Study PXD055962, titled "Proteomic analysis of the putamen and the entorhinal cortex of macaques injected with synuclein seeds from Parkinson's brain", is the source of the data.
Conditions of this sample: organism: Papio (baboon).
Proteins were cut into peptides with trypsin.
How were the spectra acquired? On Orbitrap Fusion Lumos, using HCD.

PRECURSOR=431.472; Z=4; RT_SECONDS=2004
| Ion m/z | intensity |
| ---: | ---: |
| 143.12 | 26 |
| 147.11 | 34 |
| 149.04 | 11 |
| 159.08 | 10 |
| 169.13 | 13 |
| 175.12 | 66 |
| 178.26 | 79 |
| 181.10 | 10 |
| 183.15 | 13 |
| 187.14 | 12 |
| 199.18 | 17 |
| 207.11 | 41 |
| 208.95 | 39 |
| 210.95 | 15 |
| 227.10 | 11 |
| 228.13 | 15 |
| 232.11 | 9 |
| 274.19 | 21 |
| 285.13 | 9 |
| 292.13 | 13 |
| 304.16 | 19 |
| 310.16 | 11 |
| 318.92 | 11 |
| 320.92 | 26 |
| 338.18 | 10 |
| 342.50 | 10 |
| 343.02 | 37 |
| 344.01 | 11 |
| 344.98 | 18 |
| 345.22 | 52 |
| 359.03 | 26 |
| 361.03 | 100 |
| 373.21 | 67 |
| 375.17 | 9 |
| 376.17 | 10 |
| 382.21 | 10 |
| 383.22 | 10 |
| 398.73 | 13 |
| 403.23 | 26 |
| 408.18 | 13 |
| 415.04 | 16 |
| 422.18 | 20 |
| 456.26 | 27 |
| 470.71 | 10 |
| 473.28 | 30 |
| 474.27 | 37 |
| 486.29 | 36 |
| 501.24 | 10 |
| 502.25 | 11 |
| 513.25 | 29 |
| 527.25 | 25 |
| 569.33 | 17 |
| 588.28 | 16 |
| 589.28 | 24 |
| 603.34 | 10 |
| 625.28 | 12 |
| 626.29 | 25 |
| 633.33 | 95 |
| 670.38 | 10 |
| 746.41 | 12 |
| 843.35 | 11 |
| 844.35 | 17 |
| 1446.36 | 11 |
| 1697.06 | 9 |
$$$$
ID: YGAHNYHPLPVAVER - confident, 99%
Formula: C79H115N23O21
Calculated mass: 1721.8638 Da
Order not shown by the fragments: Y1-A3, H4-H7, P10-V11
Identified fragments:
y1: 175.12
b3: 292.13
y2: 304.16
y3: 403.23
b7++: 422.18
y4-H2O: 456.26
b8++: 470.71
y4: 474.27
b9++: 527.25
y6: 670.38
b7: 843.35
Looks chimeric with: GGIM(+15.99)LPEK, charge 2, m/z 430.73; its peaks: y1 147.11, b3 228.13, y3 373.21, b4 375.17, y4 486.29, y5 633.33, y6 746.41